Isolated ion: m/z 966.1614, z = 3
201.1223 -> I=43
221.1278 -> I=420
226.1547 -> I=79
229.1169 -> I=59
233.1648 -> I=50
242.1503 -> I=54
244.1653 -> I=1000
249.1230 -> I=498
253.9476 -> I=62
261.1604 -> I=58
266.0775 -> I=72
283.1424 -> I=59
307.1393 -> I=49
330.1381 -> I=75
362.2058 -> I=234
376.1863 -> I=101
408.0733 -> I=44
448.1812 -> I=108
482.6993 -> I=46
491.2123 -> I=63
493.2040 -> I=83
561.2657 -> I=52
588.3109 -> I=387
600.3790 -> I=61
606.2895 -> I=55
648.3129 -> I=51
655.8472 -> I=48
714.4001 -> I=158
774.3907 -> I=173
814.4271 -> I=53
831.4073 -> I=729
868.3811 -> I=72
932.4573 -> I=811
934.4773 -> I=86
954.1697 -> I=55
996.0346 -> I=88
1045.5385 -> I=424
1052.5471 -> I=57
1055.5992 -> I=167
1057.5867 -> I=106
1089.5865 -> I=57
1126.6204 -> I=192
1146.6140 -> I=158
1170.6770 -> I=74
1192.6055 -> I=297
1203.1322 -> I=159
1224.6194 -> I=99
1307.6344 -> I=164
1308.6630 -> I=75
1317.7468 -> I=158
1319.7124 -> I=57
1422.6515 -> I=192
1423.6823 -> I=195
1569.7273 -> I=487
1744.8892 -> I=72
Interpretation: ASGNYLDNAFVEANLFLSELQIKDPK, probability 90%
Modifications: none | Matched intensity: 19% | Bond coverage: 9 of 25 | From protein: N-terminal kinase-like protein (NEMVEDRAFT_v1g129166, A7SRT0) | Protein positions: 260-285
Peak labels: y2-H2O = 226.1547, y2 = 244.1653, b4 = 330.1381, b5 = 493.2040, y5 = 600.3790, b6 = 606.2895, y17++ = 996.0346, y9 = 1057.5867, y10 = 1170.6770, y11 = 1317.7468

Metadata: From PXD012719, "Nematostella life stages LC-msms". Organism(s): Nematostella vectensis. For digestion, trypsin was used. The instrument used was Q Exactive. The software merged each recognised isotope cluster into one peak at charge 1.